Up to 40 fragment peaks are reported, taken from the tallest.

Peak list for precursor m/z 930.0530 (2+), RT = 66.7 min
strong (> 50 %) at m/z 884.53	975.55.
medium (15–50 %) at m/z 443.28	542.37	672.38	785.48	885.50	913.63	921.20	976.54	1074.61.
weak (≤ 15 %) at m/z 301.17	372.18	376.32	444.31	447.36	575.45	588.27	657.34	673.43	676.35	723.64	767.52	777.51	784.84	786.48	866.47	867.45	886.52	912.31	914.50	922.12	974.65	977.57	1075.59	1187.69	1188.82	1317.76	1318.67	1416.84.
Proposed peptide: no peptide assigned

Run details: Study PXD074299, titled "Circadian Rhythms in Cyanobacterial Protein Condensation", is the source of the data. Organism of origin: Synechococcus elongatus PCC 7942 = FACHB-805. Sample conditions: strain: PCC 7942; time: dusk; extract: soluble supernatant fraction. The protein sample was treated with trypsin for digestion. The peptide ions were fragmented by CID; the mass spectrometer was Orbitrap Fusion Lumos. Fragment tolerance: 0.5 m/z.